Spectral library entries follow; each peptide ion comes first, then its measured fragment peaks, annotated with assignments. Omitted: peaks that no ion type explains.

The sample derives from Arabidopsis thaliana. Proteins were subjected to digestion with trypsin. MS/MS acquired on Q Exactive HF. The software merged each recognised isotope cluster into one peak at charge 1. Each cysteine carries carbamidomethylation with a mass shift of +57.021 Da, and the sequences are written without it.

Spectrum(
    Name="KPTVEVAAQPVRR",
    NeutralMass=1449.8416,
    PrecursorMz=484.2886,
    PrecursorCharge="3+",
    mz=np.array([171.115, 175.119, 199.110, 209.130, 226.155, 478.284, 510.314, 527.339, 652.875, 896.543, 1025.586, 1124.653, 1207.689, 1225.700, 1305.730, 1322.752, 1450.850]),
    intensity=np.array([2, 4, 2, 2, 4, 7, 2, 3, 2, 4, 8, 11, 4, 30, 2, 100, 40]),
    annotation=["internal VA", "y_1", "internal PT", "b_2-NH3", "b_2", "prec-H2O(3+)", "y_4-NH3", "y_4", "y_12-H2O(2+)", "y_8", "y_9", "y_10", "y_11-H2O", "y_11", "y_12-NH3", "y_12", "prec"]
)
Chance of being right: 99%

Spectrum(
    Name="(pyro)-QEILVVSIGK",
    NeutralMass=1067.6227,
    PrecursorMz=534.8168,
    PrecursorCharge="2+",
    mz=np.array([84.045, 84.082, 86.097, 129.102, 130.087, 147.113, 173.129, 185.165, 186.124, 199.181, 201.124, 204.134, 213.087, 213.160, 223.070, 227.176, 241.082, 268.166, 286.178, 317.218, 326.172, 354.166, 357.212, 399.262, 404.251, 439.255, 467.250, 503.319, 538.324, 566.319, 602.387, 715.470, 828.555]),
    intensity=np.array([1, 1, 100, 6, 2, 4, 5, 8, 4, 8, 1, 30, 1, 5, 1, 4, 8, 4, 3, 14, 13, 46, 2, 1, 42, 18, 38, 73, 1, 5, 62, 23, 1]),
    annotation=["a_1", "Imm-K-NH3", "Imm-L/I", "y_1-H2O", "y_1-NH3", "y_1", "internal SI-CO", "internal LV-CO", "y_2-H2O", "internal IL-CO", "internal SI", "y_2", "a_2", "internal LV", "b_2-H2O", "internal IL", "b_2", "internal VVS-H2O", "internal VVS", "y_3", "a_3", "b_3", "internal VSIG", "internal LVVS", "y_4", "a_4", "b_4", "y_5", "a_5", "b_5", "y_6", "y_7", "y_8"]
)
Chance of being right: 99%

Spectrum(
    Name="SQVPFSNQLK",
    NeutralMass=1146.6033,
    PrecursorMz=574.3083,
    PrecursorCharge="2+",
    mz=np.array([86.097, 129.103, 130.086, 147.113, 188.104, 199.072, 216.098, 242.150, 315.166, 589.331, 687.344, 736.396, 816.425, 833.452, 932.519]),
    intensity=np.array([9, 2, 2, 3, 2, 5, 100, 4, 13, 5, 3, 4, 3, 90, 14]),
    annotation=["Imm-L/I", "y_1-H2O", "y_1-NH3", "y_1", "a_2", "b_2-NH3", "b_2", "internal QL", "b_3", "y_5", "internal PFSNQL", "y_6", "y_7-NH3", "y_7", "y_8"]
)
Chance of being right: 99%

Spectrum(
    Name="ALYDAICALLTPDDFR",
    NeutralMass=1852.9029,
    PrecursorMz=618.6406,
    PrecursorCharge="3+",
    mz=np.array([133.043, 136.076, 157.134, 175.119, 185.129, 187.144, 199.179, 213.087, 215.140, 227.177, 232.076, 279.097, 322.187, 345.158, 350.134, 375.675, 416.196, 437.217, 458.243, 463.216, 534.256, 552.239, 647.344, 649.293, 750.340, 807.370, 845.421, 850.408, 863.426, 878.401, 958.499, 976.499, 991.496, 1029.536, 1047.545, 1207.587]),
    intensity=np.array([6, 25, 36, 12, 17, 6, 3, 2, 3, 3, 6, 9, 53, 10, 13, 6, 8, 11, 2, 3, 8, 6, 5, 100, 49, 8, 8, 2, 41, 12, 2, 9, 4, 2, 6, 5]),
    annotation=["Imm-C(cam)", "Imm-Y", "a_2", "y_1", "b_2", "internal LT-CO", "internal LL-CO", "internal PD", "internal LT", "internal LL", "internal CA", "internal YD", "y_2", "internal AIC", "internal YDA", "y_6(2+)", "internal AICA", "y_3", "internal ICAL", "b_4", "b_5", "y_4", "b_6", "y_5", "y_6", "b_7", "y_7-H2O", "a_8", "y_7", "b_8", "y_8-H2O", "y_8", "b_9", "y_9-H2O", "y_9", "y_10"]
)
Chance of being right: 99%